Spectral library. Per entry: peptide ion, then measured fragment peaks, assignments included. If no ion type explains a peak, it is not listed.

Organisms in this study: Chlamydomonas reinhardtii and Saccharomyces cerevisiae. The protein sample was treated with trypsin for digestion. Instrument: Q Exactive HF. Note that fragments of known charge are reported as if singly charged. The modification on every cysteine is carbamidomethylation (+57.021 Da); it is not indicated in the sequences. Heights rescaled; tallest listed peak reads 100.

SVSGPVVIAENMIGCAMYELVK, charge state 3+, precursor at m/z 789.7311
"169.134","5" [internal-PV-CO]
"185.129","2" [internal-IA]
"185.166","3" [internal-VI-CO]
"187.108","11" [b2]
"197.130","3" [internal-PV]
"201.088","3" [internal-AE]
"213.160","2" [internal-VI]
"242.115","2" [internal-SGP]
"244.093","3" [internal-EN]
"246.091","1" [internal-NM]
"246.180","5" [y2]
"289.096","4" [internal-GCA]
"293.115","3" [internal-YE]
"296.196","3" [internal-PVV]
"315.131","8" [internal-AEN]
"341.183","5" [internal-VSGP]
"353.219","2" [internal-GPVV]
"359.174","2" [internal-NMI]
"359.265","5" [y3]
"406.199","3" [internal-YEL]
"410.201","2" [b5-H2O]
"420.136","2" [internal-GCAM]
"424.153","3" [internal-MYE]
"428.214","2" [b5]
"446.171","3" [internal-AENM]
"480.316","1" [internal-PVVIA]
"488.310","8" [y4]
"509.272","10" [b6-H2O]
"527.281","4" [b6]
"537.239","1" [internal-MYEL]
"608.345","12" [b7-H2O]
"626.354","6" [b7]
"651.371","14" [y5]
"721.423","5" [b8-H2O]
"739.435","3" [b8]
"782.413","13" [y6]
"792.464","2" [b9-H2O]
"810.476","2" [b9]
"853.448","21" [y7]
"921.503","2" [b10-H2O]
"939.507","2" [b10]
"1013.481","15" [y8]
"1035.540","2" [b11-H2O]
"1036.528","4" [b11-NH3]
"1053.563","8" [b11]
"1070.501","100" [y9]
"1166.594","2" [b12-H2O]
"1183.590","37" [y10]
"1628.749","3" [y14]
Confidence in the match: 99%